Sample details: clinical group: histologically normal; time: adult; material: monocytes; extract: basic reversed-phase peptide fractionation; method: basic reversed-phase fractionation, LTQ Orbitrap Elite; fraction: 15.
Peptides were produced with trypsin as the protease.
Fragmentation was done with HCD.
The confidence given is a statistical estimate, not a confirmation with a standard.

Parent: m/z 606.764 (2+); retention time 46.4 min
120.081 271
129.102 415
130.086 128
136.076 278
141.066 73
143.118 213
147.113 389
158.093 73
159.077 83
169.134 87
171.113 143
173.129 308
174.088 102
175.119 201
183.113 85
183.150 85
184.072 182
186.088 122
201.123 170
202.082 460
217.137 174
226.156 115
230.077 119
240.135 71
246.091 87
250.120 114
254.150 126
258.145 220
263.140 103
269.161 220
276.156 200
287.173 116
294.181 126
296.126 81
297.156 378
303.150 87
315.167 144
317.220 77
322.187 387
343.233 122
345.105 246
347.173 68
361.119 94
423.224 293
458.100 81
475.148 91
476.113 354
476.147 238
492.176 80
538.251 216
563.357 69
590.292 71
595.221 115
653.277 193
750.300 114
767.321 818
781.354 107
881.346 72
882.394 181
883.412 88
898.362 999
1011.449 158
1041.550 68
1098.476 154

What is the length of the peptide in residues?
Number of residues: 10.

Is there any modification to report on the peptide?
Yes. Modification list: carbamylation on the N-terminus.

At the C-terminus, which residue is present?
Residue: lysine (K).

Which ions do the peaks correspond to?
imm(F) at 120.081, y1-H2O at 129.102, y1-NH3 at 130.086, y1 at 147.113, int(SL-CO) at 173.129, a2 at 174.088, int(SL-H2O) at 183.113, b2-H2O at 184.072, int(SL) at 201.123, b2 at 202.082, int(ND) at 230.077, int(MN) at 246.091, y2-H2O at 258.145, y2 at 276.156, a3 at 287.173, b3-H2O at 297.156, b3 at 315.167, int(NDD) at 345.105, int(MND) at 361.119, y3 at 423.224, int(MNDD) at 476.147, int(NDDF) at 492.176, y4 at 538.251, y5 at 653.277, y6-NH3 at 750.300, y6 at 767.321, y7 at 898.362, y8 at 1011.449, y9 at 1098.476

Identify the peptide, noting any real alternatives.
[Carbamyl]-ASLMNDDFEK
Confidence in the match: 99%

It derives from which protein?
Protein kinase C and casein kinase substrate in neurons protein 2 (PACSIN2, Q9UNF0), residues 102 to 111.

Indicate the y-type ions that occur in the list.
y1, y2, y3, y4, y5, y6, y7, y8 and y9.